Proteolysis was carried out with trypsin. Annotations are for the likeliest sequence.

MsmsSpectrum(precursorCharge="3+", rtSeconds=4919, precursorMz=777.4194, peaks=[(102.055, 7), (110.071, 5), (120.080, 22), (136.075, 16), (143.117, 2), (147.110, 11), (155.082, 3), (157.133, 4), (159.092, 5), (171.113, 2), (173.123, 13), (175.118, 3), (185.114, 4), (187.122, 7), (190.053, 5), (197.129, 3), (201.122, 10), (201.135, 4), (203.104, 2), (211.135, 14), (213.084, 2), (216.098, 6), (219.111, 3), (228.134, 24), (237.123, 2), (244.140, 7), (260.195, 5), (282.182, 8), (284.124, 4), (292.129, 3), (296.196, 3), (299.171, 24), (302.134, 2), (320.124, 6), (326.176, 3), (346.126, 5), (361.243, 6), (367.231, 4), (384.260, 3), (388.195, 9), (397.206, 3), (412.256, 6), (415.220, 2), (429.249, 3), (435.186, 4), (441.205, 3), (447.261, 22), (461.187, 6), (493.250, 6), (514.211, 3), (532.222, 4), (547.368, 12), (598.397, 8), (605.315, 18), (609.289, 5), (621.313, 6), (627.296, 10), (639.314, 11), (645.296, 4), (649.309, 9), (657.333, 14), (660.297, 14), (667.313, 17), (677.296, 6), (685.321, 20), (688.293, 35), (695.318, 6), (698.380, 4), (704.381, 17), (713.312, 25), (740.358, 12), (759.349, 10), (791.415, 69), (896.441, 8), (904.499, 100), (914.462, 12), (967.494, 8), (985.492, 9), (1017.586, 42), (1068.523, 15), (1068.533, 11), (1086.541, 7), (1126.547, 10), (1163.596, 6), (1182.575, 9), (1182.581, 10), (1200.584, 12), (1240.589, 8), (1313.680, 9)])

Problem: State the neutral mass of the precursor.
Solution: It comes to 2329.236 Da, via (m/z − 1.00728) × 3.

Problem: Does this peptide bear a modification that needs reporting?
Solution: None to report.

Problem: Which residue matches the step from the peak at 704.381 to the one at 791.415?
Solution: The gap equals 87.034 and corresponds to serine (S), which has a residue mass of 87.032.

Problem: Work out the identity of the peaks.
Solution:
y1 147.11
y2 260.20
y3 361.24
y5 605.32
y6 704.38
y7 791.42
y8 904.50
y9 1017.59
b2 228.13
b3 299.17
b4 412.26
b9 914.46
b10 985.49
b11 1086.54
b12 1200.58
b13 1313.68
b9-18 896.44
b10-18 967.49
b11-18 1068.53
b12-18 1182.58
a4 384.26
internal LS 201.12
internal TN 216.10
internal ATE-18 284.12
internal ATE 302.13
internal DET 346.13
internal LSVD 415.22
immonium E 102.06

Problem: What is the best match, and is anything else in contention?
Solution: INALNSATEATNLILSVDETIK
Confidence: 0.99
Alternative assignments: none

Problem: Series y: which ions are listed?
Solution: y1, y2, y3, y5, y6, y7, y8 and y9.

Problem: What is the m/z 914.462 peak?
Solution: The identity of the m/z 914.462 peak is b9: the first 9 residues (INALNSATE), charge 1+.

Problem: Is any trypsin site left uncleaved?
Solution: No site was missed.

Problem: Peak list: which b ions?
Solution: b2, b3, b4, b9, b10, b11, b12 and b13.